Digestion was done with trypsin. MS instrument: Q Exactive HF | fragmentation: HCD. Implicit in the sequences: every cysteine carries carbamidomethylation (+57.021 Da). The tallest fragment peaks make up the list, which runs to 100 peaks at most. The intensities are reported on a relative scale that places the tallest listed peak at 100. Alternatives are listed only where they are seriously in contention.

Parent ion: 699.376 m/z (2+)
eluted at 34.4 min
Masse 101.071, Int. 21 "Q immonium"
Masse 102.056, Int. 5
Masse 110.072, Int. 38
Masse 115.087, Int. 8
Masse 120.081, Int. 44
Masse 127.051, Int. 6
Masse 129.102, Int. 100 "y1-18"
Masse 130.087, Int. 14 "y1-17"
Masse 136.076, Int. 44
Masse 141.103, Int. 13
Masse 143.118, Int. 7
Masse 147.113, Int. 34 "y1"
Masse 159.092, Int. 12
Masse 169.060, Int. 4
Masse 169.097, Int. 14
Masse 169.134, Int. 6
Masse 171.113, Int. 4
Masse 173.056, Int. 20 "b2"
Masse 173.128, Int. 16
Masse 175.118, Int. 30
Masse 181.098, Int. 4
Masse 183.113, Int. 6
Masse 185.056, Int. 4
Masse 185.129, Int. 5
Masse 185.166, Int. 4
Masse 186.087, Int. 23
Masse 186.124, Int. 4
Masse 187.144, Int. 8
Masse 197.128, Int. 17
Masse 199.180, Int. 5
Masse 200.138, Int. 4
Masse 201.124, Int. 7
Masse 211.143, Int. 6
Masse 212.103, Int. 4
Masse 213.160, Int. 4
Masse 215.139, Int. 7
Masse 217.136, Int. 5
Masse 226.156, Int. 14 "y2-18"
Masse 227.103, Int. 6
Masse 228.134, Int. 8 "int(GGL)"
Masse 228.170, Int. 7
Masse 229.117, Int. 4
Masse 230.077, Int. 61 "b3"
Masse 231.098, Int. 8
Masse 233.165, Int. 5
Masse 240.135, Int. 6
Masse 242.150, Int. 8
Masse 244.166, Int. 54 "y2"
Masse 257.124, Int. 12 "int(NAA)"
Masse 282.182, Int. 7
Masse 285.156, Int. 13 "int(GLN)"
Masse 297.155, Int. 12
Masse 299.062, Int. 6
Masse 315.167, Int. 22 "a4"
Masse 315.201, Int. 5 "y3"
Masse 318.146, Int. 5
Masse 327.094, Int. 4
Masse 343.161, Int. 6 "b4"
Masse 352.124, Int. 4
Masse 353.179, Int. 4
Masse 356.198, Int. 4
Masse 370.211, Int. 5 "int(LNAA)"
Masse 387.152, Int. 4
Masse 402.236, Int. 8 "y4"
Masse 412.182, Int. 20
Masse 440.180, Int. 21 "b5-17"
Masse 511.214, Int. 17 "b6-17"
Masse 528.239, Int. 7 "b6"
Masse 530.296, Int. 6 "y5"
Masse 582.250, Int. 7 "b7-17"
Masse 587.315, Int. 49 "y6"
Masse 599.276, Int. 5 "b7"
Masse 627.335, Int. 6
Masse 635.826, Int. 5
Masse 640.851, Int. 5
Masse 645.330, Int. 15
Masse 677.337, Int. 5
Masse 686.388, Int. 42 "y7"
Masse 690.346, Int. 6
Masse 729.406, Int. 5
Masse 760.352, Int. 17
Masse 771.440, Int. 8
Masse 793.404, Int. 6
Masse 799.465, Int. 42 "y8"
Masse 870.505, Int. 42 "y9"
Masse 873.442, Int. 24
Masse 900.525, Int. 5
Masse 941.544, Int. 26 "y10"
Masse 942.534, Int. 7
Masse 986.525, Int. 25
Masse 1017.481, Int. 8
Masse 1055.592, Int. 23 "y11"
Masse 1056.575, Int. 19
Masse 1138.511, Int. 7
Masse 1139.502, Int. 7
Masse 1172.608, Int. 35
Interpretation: N(+0.98)GGLNAAIVGQSAPK
Confidence: 0.95
Molecular formula: C59H100N18O21 | Order taken from the database: N1-G2